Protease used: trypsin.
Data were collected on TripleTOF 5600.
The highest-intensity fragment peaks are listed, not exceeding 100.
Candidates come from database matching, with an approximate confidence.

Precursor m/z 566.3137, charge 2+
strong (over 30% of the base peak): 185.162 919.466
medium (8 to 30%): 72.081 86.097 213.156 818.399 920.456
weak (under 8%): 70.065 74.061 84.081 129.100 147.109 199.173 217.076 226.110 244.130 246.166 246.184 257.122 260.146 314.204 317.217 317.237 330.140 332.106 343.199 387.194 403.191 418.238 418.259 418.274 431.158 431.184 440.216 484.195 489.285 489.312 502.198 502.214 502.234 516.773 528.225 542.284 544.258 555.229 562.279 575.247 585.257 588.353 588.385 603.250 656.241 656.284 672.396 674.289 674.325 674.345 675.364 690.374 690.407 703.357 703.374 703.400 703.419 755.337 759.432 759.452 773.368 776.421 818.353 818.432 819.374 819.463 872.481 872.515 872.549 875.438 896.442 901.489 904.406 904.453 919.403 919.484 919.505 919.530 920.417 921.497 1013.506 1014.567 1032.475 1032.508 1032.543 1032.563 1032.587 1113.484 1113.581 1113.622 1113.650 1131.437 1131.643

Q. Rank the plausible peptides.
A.
  VITDDVATAVK, probability 0.99

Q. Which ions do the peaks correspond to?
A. {"imm. V": 72.081, "imm. T": 74.061, "imm. K-NH3": 84.081, "imm. L/I": 86.097, "y1-H2O": 129.100, "y1": 147.109, "a2": 185.162, "b2": 213.156, "internal-ATA": 244.130, "y2": 246.184, "b3": 314.204, "y3": 317.217, "internal-TDD": 332.106, "y7-H2O^2": 343.199, "y4": 418.259, "y5": 489.312, "y10^2": 516.773, "b5": 544.258, "y6": 588.385, "y7": 703.400, "y8": 818.432, "y9-H2O": 901.489, "y9": 919.466, "y10-H2O": 1014.567, "y10": 1032.563}